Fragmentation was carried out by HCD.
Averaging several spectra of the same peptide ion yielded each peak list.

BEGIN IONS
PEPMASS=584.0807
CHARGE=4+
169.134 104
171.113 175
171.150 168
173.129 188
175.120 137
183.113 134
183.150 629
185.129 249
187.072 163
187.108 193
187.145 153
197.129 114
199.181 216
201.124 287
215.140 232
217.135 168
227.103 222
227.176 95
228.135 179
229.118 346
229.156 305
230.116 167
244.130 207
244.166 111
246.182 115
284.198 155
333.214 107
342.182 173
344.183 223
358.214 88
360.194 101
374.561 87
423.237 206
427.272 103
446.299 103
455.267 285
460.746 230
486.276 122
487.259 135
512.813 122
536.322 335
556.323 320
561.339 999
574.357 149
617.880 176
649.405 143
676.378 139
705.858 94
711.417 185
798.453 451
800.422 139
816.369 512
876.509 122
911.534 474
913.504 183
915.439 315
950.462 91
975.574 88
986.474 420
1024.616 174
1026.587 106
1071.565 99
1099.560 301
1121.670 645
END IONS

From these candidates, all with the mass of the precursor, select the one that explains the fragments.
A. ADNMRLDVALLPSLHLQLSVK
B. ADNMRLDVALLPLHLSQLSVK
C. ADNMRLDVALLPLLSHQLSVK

Result: C, ADNMRLDVALLPLLSHQLSVK. Matching b and y ions: 15 for A, 16 for B and 18 for C.

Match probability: 99%
Labelled peaks: 246.182 = y2 | 333.214 = y3 | 446.299 = y4 | 574.357 = y5 | 711.417 = y6 | 798.453 = y7 | 911.534 = y8 | 1024.616 = y9 | 512.813 = y9++ | 1121.670 = y10 | 561.339 = y10++ | 374.561 = y10+++ | 617.880 = y11++ | 187.072 = b2 | 816.369 = b7 | 915.439 = b8 | 986.474 = b9 | 1099.560 = b10 | 229.156 = y2-NH3 | 215.140 = y4-NH3++ | 1071.565 = a10 | 171.113 = int(VA) | 173.129 = int(LS-CO) | 183.113 = int(LS-H2O) | 185.129 = int(AL) | 187.108 = int(SV) | 199.181 = int(LL-CO) | 201.124 = int(LS) | 227.176 = int(LL) | 229.118 = int(LD) | 284.198 = int(VAL) | 676.378 = int(PLLSHQ)